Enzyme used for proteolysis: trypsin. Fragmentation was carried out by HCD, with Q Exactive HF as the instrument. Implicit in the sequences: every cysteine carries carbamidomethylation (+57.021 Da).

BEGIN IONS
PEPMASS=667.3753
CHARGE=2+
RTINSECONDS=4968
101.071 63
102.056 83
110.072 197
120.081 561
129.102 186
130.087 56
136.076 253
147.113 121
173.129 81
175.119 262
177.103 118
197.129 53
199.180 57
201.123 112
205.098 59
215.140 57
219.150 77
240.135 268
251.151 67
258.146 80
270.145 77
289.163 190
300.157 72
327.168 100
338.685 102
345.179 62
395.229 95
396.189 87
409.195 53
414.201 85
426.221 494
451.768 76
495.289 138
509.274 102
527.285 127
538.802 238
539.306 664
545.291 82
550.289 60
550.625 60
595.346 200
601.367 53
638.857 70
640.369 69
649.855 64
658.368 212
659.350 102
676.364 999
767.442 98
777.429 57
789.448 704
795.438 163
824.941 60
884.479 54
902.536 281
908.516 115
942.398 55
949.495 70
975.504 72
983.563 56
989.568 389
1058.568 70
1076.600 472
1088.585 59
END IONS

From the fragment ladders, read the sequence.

Precursor m/z 667.3753 at 2+ works out to 1332.736 Da neutral mass.

The y series goes from the C-terminus, and its starting value is water plus a proton (19.018):
y1 175.119: +156.101 = R
y2 289.163: +114.044 = N
y3 426.221: +137.058 = H
y4 539.306: +113.085 = L/I
y5 676.364: +137.058 = H
y6 789.448: +113.084 = L/I
y7 902.536: +113.088 = L/I
y8 989.568: +87.032 = S
y9 1076.600: +87.032 = S
From the last y ion to the whole peptide (MH+): 257.14 = a gap, perhaps E + K, or R + T

From a start of one proton (1.007), the b ions read from the N-terminal end:
b? 258.146: +257.139 = a gap, perhaps E + K, or R + T
b? 345.179: +87.033 = S
b? 545.291: +200.112 = a gap, perhaps L/I + S, or T + V
b? 795.438: +250.147 = a gap, perhaps H + L/I
b? 908.516: +113.078 = L/I
Remainder from the last b ion to MH+ minus water: 407.22 = an open gap

Together the steps give (257.139 Da)SSLLHLHNR, with each open stretch written as its mass. L stands for leucine or isoleucine, which have the same mass.

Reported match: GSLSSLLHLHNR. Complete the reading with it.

The gap of 257.139 is GSL, calculated 257.138.
Whole peptide: calculated 1332.726 Da, measured 1332.736.

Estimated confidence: confident, 99%
Interpreted peaks: 110.072 imm. H | 173.129 int SL-CO | 175.119 y1 | 201.123 int SL | 240.135 b3-H2O | 251.151 int LH | 258.146 b3 | 289.163 y2 | 327.168 b4-H2O | 345.179 b4 | 395.229 y6(2+) | 409.195 y3-NH3 | 414.201 b5-H2O | 426.221 y3 | 451.768 y7(2+) | 495.289 y8(2+) | 527.285 b6-H2O | 538.802 y9(2+) | 539.306 y4 | 545.291 b6 | 595.346 y10(2+) | 638.857 y11(2+) | 640.369 b7-H2O | 676.364 y5 | 767.442 a8 | 777.429 b8-H2O | 789.448 y6 | 795.438 b8 | 902.536 y7 | 908.516 b9 | 989.568 y8 | 1076.600 y9